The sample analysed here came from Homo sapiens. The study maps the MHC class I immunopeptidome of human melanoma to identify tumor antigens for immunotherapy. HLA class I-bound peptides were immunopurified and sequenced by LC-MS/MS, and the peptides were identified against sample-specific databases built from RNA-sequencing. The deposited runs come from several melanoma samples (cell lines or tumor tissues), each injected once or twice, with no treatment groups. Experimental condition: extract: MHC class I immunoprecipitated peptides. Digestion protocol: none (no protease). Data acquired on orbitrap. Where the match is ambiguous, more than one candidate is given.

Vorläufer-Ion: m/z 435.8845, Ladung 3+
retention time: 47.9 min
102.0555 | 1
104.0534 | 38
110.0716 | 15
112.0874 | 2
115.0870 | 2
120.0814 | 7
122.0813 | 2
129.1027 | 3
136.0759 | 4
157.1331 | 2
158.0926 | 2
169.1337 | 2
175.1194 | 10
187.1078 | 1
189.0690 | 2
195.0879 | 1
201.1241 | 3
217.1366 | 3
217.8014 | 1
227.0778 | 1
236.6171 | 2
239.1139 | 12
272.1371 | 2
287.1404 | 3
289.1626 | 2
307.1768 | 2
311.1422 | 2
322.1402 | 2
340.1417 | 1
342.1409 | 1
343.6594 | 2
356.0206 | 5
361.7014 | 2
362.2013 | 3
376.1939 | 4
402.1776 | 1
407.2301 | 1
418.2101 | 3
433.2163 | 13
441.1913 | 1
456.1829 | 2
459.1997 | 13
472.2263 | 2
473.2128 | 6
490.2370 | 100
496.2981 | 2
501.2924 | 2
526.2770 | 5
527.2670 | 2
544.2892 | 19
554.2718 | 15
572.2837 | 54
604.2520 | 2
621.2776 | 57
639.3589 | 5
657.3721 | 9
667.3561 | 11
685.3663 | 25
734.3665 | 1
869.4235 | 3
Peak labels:
490.24 → y5
621.28 → y6
572.28 → b5
104.05 → immonium M
685.37 → b6
544.29 → a5
110.07 → immonium H
554.27 → b5-H2O
433.22 → y4
459.20 → b4
239.11 → b2
667.36 → b6-H2O
175.12 → y1
657.37 → a6
473.21 → y5-NH3
136.08 → immonium Y
376.19 → y3
272.14 → y2-NH3
604.25 → y6-NH3
311.14 → y6 2+
112.09 → immonium R-NH3
158.09 → y1-NH3
236.62 → y5-H2O 2+
472.23 → y5-H2O
189.07 → internal MG
289.16 → y2
322.14 → internal TYG
734.37 → y7
402.18 → b3
441.19 → b4-H2O
Possible identities:
1. HTYGLIMGGSNR (prob. 99%)
Elemental formula: C55H88N18O17S
Theoretical neutral mass: 1304.6296 Da
Mass error: +1.6 ppm
Explained intensity: 85%
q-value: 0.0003
From protein: ATP-dependent RNA helicase DDX18 (DDX18, Q9NVP1)
Measured neutral mass: 1304.632 Da
Order taken from the database: H1-T2